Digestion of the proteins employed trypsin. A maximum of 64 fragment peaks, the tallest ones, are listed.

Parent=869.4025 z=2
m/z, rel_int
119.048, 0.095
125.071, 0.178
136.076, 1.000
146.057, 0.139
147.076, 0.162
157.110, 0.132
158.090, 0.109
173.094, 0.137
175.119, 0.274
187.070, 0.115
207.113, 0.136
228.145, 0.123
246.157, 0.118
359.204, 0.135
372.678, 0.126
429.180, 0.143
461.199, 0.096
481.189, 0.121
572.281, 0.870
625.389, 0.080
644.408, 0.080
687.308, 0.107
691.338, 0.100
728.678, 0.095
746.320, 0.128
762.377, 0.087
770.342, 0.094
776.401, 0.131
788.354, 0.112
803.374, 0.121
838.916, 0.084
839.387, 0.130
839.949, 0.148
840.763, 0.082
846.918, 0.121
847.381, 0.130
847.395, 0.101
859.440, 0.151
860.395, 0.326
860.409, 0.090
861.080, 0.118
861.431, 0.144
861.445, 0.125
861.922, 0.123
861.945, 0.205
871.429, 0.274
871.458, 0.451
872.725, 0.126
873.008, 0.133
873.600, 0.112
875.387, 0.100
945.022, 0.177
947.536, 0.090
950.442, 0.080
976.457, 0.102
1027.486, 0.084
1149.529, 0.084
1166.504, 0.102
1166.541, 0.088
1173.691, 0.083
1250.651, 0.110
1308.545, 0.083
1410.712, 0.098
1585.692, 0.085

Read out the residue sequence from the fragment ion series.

The 2+ precursor ion, m/z 869.4025, has neutral mass 1736.790 Da.

The y ladder begins at 19.018 (water plus a proton) and is read from the C-terminus:
y1 175.119: +156.101 = R
y2 246.157: +71.038 = A
y4 572.281: +326.124 = perhaps Y + Y
y5 687.308: +115.027 = D
y6 788.354: +101.046 = T
y7 875.387: +87.033 = S
y ion 1308.545: +433.158 = an open gap
Going from the last y ion to the whole peptide (MH+): 429.25 = a gap that could be A + E, after taking off the terminal +229.16

b series read N-terminus first; origin at a proton (1.007):
b ion 691.338: +690.331 = an open gap
b ion 762.377: +71.039 = A
b ion 950.442: +188.065 = a gap that could be G + M, or S + T
b ion 1166.504: +216.062 = a gap that could be D + T, or E + S

Across the two ladders, b 691.338 to the complement of y 1308.545: 261.08 = a gap that could be C(+57.02) + T, or M(+15.99) + N
Across the two ladders, b 762.377 to the complement of y 875.387: 101.04 = T

So far the sequence reads <gap 429.25><gap 261.08>ATSTD<gap 326.124>AR, with masses in place of the unread parts.

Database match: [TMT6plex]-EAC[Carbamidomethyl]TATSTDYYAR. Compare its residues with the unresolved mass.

- [TMT6plex]-EA: calculated 429.243, observed 429.25
- C[Carbamidomethyl]T: calculated 261.078, observed 261.08
- YY: calculated 326.127, observed 326.124
The peptide's calculated mass is 1736.788 Da.

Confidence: confident, 99%
Ion assignments:
136.076,imm(Y)
572.281,y4+
860.395,p-H2O++
175.119,y1+
228.145,y2-H2O+
246.157,y2+
788.354,y6+
158.090,y1-NH3+
687.308,y5+
1166.504,b9+
691.338,b4+
875.387,y7+
770.342,y6-H2O+
762.377,b5+
1308.545,y11+
950.442,b7+